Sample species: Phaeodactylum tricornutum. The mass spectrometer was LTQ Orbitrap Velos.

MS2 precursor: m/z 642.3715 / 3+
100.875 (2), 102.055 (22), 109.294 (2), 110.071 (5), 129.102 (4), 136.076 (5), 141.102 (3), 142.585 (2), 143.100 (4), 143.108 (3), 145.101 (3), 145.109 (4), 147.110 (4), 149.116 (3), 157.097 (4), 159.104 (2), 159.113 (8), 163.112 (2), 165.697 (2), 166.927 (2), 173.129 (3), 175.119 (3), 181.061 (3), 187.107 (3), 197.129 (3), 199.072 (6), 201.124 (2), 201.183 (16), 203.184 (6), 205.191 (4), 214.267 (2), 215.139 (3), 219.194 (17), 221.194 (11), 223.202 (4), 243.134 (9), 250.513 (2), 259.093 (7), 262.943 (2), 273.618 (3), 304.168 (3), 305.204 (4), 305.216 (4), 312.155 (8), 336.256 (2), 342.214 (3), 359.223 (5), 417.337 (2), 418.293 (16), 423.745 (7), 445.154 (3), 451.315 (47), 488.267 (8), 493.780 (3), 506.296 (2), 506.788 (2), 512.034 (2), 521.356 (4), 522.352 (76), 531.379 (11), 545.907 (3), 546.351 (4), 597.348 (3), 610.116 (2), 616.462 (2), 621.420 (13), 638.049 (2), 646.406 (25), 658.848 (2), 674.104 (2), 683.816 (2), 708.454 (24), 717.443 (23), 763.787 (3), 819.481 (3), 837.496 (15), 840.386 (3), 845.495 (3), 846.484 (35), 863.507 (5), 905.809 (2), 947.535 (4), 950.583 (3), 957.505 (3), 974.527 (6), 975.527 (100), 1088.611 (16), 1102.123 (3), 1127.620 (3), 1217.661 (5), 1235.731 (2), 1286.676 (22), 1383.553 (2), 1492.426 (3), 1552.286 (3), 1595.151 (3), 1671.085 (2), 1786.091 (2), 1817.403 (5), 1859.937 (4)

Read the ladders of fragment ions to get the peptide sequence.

A neutral mass of 1924.093 Da follows from the precursor at m/z 642.3715 with charge 3+.

y ions: C-terminus first, starting mass water plus a proton (19.018):
y1 451.315: +432.297 = K(+304.21)
y2 522.352: +71.037 = A
y3 621.420: +99.068 = V
y4 708.454: +87.034 = S
y5 837.496: +129.042 = E
y6 950.583: +113.087 = L/I
Taking the last y ion from MH+ leaves 974.52 = a gap, not read here

b ladder (N-terminus first), start = proton (1.007):
b1 418.293: +417.286 = L/I with the terminal +304.21
b2 531.379: +113.086 = L/I
b3 646.406: +115.027 = D
b4 717.443: +71.037 = A
b5 846.484: +129.041 = E
b6 975.527: +129.043 = E
b7 1088.611: +113.084 = L/I
b8 1217.661: +129.050 = E

Matched to [iTRAQ8plex]-LLDAEEIESVAK[iTRAQ8plex], 1924.098 Da calc. These steps cannot tell L from I.

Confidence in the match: 99%
Assignments:
| m/z | ion |
|---|---|
| 975.527 | b6 |
| 522.352 | y2 |
| 451.315 | y1 |
| 846.484 | b5 |
| 646.406 | b3 |
| 708.454 | y4 |
| 717.443 | b4 |
| 1286.676 | b9-H2O |
| 102.055 | E immonium |
| 1088.611 | b7 |
| 418.293 | b1 |
| 837.496 | y5 |
| 621.420 | y3 |
| 531.379 | b2 |
| 243.134 | internal-EI |
| 159.113 | internal-SV-CO |
| 259.093 | internal-EE |
| 1217.661 | b8 |
| 305.216 | intact tag |
| 947.535 | a6 |
| 819.481 | y5-H2O |
| 215.139 | internal-EI-CO |
| 950.583 | y6 |
| 445.154 | internal-DAEE |
| 187.107 | internal-SV |